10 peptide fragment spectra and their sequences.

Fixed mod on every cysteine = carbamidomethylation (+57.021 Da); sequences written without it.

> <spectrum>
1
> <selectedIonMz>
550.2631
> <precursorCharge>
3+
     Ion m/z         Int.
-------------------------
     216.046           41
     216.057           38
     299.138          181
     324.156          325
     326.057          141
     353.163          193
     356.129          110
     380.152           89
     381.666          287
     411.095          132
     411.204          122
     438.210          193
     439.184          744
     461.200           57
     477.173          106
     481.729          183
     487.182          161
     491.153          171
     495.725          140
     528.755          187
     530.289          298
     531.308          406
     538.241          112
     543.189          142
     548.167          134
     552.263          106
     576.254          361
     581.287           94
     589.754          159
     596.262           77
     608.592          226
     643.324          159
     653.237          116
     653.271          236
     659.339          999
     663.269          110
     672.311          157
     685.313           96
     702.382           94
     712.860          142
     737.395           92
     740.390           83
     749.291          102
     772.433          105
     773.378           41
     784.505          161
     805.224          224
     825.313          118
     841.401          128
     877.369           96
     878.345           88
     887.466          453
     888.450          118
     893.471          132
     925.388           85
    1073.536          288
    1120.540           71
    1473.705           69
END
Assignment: SHDVHWDIEGAVQR
Match confidence: probable
Lower-ranked matches: nothing close
Molecular formula: C71H105N23O23; Calculated mass: 1647.7754 Da; Matched intensity: 38%; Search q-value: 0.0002
Fragment assignments:
381.666	b6++
439.184	b7++
495.725	b8++
528.755	y9-NH3++
538.241	internal DVHW
576.254	b5
659.339	y6
712.860	y12++
772.433	y7
877.369	b7
887.466	y8
1073.536	y9

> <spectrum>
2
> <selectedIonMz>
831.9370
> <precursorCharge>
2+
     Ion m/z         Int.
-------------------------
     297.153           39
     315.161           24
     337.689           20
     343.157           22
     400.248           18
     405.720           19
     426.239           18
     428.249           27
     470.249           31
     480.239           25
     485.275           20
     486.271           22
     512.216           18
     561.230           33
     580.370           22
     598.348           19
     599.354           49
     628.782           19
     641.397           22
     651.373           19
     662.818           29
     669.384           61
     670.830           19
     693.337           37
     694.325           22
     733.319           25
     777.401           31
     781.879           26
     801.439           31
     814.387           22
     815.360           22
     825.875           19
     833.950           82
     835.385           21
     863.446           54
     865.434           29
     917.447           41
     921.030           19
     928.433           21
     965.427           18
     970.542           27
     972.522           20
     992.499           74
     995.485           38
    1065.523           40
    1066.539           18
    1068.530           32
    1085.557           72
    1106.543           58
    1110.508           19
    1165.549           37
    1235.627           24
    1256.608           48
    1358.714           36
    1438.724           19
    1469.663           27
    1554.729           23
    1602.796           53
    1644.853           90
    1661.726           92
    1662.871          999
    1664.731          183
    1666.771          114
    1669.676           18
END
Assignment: KADIGIAMGITGSDVSK
Match confidence: probable
Lower-ranked matches: nothing close
Molecular formula: C70H123N19O25S; Calculated mass: 1661.8658 Da; Matched intensity: 43%; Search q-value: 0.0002
Fragment assignments:
297.153	b3-H2O
315.161	b3
428.249	b4
485.275	b5
598.348	b6
641.397	a7
651.373	b7-H2O
669.384	b7
693.337	y7
863.446	y9
970.542	b10
1065.523	y11
1235.627	y13
1662.871	parent

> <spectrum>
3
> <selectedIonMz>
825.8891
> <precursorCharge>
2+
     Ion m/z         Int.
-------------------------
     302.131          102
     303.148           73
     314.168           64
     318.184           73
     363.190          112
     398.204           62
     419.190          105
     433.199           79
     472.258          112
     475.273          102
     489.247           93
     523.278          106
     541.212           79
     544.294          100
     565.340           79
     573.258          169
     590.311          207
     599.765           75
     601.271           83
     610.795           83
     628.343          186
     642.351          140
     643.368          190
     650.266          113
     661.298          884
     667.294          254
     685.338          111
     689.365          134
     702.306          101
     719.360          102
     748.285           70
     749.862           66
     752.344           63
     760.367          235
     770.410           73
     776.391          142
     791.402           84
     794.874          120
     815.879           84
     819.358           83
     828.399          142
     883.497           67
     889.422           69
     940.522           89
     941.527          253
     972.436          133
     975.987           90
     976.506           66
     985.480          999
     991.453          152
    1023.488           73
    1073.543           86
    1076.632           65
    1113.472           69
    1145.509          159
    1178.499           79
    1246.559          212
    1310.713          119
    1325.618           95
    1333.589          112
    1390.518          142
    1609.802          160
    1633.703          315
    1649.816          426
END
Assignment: FGISTCPQVPMEER
Match confidence: secure
Lower-ranked matches: nothing close
Molecular formula: C70H111N19O23S2; Calculated mass: 1649.7542 Da; Matched intensity: 34%; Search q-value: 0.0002
Fragment assignments:
318.184	b3
573.258	y9++
661.298	y5
667.294	y11++
752.344	y13++
760.367	y6
985.480	y8
1145.509	y9
1246.559	y10
1333.589	y11

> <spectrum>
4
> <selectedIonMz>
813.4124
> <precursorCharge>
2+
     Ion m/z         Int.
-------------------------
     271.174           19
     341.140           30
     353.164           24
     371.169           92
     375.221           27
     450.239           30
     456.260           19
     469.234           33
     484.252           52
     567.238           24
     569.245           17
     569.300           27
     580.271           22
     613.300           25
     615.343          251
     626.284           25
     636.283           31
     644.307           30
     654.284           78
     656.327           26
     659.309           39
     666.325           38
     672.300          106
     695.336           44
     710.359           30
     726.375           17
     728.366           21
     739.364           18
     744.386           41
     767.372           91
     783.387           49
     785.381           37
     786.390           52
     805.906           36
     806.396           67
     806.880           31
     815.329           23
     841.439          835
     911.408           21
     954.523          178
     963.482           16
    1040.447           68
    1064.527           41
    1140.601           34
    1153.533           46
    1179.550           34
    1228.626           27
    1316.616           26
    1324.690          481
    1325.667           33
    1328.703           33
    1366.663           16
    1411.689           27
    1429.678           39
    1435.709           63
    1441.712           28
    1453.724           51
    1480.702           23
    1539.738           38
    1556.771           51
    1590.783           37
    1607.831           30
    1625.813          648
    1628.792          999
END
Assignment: ATEPSWIPEPGADKK
Match confidence: secure
Lower-ranked matches: nothing close
Molecular formula: C73H112N18O24; Calculated mass: 1624.8097 Da; Matched intensity: 56%; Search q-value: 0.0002
Fragment assignments:
371.169	internal PSW
484.252	internal PSWI
567.238	internal PEPGAD
615.343	y6
644.307	a6
654.284	b6-H2O
672.300	b6
726.375	y7-H2O
744.386	y7
767.372	b7-H2O
785.381	b7
841.439	y8
954.523	y9
1140.601	y10
1324.690	y12
1435.709	y13-H2O
1453.724	y13
1625.813	parent

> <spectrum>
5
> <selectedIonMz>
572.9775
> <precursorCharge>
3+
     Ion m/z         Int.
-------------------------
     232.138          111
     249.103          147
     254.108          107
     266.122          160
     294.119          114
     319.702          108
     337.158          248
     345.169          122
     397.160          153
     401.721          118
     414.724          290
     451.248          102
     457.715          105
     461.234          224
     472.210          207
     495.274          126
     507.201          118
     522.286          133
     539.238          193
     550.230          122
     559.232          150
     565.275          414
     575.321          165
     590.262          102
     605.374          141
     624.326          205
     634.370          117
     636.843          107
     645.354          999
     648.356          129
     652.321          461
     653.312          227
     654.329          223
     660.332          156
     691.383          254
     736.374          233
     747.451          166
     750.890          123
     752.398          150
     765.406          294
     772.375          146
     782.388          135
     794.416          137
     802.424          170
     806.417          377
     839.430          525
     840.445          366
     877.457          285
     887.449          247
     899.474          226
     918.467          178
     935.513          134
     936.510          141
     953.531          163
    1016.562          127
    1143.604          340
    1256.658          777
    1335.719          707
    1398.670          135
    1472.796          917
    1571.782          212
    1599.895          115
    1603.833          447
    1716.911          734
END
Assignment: LMHQAALLGHALQDAK
Match confidence: secure
Lower-ranked matches: nothing close
Molecular formula: C75H125N23O21S; Calculated mass: 1715.9141 Da; Matched intensity: 39%; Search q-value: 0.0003
Fragment assignments:
266.122	internal GHA
337.158	internal HQA
461.234	y4
624.326	a6
645.354	y6
652.321	b6
765.406	b7
802.424	y15++
839.430	y8
935.513	b9
936.510	b9 M+1
1143.604	b11
1472.796	y14
1603.833	y15
1716.911	parent

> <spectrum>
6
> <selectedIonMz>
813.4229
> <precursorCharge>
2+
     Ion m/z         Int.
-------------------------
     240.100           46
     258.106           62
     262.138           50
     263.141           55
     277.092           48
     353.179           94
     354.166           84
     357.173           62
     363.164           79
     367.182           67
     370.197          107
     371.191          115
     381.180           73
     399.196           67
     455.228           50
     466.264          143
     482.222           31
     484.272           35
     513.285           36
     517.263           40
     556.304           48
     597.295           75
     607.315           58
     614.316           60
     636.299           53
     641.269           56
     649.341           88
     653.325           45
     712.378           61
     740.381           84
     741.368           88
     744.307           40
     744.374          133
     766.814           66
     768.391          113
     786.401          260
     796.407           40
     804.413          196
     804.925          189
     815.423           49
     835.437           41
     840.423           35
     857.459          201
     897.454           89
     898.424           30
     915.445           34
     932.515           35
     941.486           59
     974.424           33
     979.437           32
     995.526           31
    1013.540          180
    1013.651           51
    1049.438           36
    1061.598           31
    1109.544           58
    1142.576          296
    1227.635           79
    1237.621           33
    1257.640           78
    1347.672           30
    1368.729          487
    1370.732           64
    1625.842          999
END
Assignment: EQLLEVQHHLHDK
Match confidence: secure
Lower-ranked matches: nothing close
Molecular formula: C71H112N22O22; Calculated mass: 1624.8322 Da; Matched intensity: 49%; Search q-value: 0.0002
Fragment assignments:
240.100	b2-H2O
258.106	b2
262.138	y2
353.179	b3-H2O
354.166	b3-NH3
357.173	internal EVQ
371.191	b3
381.180	y3-H2O
399.196	y3
466.264	b4-H2O
484.272	b4
614.316	b10++
649.341	y5
712.378	b6
740.381	b12++
768.391	y6-H2O
786.401	y6
804.413	parent-H2O++
804.925	parent-NH3++
995.526	y8-H2O
1013.540	y8
1142.576	y9
1227.635	b10
1237.621	y10-H2O
1347.672	b11-NH3
1368.729	y11

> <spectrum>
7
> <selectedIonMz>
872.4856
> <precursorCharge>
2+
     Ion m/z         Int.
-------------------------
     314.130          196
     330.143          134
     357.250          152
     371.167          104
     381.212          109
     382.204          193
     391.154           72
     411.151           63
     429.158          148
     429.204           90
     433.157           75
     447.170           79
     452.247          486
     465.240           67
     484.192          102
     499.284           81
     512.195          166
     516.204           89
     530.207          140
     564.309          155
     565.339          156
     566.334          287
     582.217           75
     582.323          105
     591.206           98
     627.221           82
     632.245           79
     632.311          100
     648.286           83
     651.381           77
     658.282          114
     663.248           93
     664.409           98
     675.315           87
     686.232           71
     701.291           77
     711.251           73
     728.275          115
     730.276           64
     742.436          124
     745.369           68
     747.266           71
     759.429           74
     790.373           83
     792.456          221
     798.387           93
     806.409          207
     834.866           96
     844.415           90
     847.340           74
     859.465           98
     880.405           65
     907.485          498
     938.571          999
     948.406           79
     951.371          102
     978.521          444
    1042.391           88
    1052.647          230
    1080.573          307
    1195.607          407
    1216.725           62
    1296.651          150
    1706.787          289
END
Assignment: SQNVTYLPVGQTVPLK
Match confidence: probable
Lower-ranked matches: nothing close
Molecular formula: C79H130N20O24; Calculated mass: 1742.9567 Da; Matched intensity: 19%; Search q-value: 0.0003
Fragment assignments:
330.143	b3
357.250	y3
429.204	b4
675.315	b6-H2O
742.436	y7
806.409	b7
938.571	y9

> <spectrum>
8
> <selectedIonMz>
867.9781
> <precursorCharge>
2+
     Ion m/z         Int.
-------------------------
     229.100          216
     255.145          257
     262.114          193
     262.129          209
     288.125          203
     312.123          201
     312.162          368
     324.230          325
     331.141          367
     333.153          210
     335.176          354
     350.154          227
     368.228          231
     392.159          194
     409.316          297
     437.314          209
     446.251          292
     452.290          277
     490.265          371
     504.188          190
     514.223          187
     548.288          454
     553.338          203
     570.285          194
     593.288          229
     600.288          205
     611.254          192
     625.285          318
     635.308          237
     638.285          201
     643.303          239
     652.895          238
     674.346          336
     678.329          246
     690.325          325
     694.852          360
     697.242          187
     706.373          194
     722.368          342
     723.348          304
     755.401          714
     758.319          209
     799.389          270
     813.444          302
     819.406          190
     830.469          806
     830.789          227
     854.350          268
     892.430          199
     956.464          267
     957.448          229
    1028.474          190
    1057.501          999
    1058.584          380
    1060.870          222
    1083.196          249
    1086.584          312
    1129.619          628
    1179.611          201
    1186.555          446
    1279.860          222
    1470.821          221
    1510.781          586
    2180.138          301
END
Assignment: LLPLLQTSFSSVNMGK
Match confidence: secure
Lower-ranked matches: nothing close
Molecular formula: C78H131N19O23S; Calculated mass: 1733.9386 Da; Matched intensity: 16%; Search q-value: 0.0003
Fragment assignments:
324.230	b3
335.176	y3
437.314	b4
548.288	y5
593.288	y11++
706.373	y13++
956.464	y9
1057.501	y10

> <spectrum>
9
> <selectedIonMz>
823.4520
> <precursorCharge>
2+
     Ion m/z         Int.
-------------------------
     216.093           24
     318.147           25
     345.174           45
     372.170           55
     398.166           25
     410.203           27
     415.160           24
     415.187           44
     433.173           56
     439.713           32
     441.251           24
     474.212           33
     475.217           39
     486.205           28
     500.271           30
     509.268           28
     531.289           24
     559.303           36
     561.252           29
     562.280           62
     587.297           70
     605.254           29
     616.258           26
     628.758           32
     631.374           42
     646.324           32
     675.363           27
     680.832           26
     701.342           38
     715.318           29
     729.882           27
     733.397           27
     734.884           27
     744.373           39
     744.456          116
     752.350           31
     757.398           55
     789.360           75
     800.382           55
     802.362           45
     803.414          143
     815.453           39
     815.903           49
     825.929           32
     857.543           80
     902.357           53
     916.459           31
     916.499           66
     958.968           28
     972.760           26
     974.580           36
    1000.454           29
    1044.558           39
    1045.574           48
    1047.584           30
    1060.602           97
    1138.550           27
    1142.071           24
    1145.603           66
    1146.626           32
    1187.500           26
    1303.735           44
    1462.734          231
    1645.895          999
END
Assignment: SKEEISDILTNIGVK
Match confidence: probable
Lower-ranked matches: nothing close
Molecular formula: C71H124N18O26; Calculated mass: 1644.8934 Da; Matched intensity: 39%; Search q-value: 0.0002
Fragment assignments:
345.174	b3
474.212	b4
559.303	a5
587.297	b5
631.374	y6
744.456	y7
789.360	b7
857.543	y8
1645.895	parent

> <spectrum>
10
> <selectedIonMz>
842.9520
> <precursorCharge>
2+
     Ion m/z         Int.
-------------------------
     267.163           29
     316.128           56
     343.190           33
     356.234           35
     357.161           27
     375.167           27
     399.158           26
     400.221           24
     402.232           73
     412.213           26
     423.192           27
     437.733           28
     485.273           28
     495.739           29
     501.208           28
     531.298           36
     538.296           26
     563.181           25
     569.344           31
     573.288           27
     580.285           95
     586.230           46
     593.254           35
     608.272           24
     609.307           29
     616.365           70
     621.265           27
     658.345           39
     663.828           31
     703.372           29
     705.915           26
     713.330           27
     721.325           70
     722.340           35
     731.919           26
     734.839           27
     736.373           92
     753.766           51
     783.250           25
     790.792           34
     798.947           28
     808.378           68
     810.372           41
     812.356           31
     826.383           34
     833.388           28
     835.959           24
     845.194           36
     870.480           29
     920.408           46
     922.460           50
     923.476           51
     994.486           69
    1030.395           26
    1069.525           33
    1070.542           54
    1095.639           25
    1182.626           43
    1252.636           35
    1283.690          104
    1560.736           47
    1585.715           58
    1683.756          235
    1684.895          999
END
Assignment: SKSVTIFSVGVYGANR
Match confidence: probable
Lower-ranked matches: nothing close
Molecular formula: C75H121N21O23; Calculated mass: 1683.8944 Da; Matched intensity: 43%; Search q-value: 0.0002
Fragment assignments:
402.232	b4
485.273	b5-H2O
580.285	y5
616.365	b6
736.373	y7
922.460	y9
1069.525	y10
1182.626	y11
1283.690	y12
1684.895	parent

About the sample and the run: Organism: Mus musculus. Digestion: trypsin. Data were collected on timsTOF Pro. Charge deconvolution was applied to those fragments whose charge was readable.